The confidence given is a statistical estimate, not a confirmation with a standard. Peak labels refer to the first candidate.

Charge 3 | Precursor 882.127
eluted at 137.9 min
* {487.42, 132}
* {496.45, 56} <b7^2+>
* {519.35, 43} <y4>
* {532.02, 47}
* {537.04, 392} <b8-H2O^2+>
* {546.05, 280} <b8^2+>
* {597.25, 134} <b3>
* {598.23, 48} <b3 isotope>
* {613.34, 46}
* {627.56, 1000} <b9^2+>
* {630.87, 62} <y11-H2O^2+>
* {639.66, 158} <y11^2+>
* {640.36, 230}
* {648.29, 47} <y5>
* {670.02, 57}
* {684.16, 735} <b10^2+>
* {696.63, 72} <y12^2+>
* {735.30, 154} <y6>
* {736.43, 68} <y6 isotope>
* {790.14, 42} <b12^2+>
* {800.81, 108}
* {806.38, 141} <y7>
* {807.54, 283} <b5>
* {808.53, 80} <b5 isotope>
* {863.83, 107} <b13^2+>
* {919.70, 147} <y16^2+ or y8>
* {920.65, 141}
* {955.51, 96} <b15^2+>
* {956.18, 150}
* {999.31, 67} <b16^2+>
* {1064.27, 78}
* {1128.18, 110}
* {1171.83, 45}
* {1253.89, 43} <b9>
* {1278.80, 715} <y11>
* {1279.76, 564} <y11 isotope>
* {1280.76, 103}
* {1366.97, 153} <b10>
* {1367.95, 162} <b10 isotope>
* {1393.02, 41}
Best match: [TMT6plex]-HMVPLPSVYIPDFIASEQSER
Reliability: 99%
Other possibilities: none
Modifications: a TMT 6/10/11-plex tag on the N-terminus | Theoretical neutral mass: 2643.3570 Da | Protein match: inositol-3-phosphate synthase (PAPYR_1227, A0ABQ8USF5) | Species: Paratrimastix pyriformis | Neutral mass: 2643.359 Da | Order taken from the database: H1-V3, P4-L5, P6-S7, P11-D12, Q18-R21

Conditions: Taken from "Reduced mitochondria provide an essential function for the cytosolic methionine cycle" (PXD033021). The sample was obtained from Paratrimastix pyriformis. The digesting enzyme was trypsin. Run on Orbitrap Fusion, fragmented with CID. Fragments were measured at unit resolution, so match them within 0.5 m/z.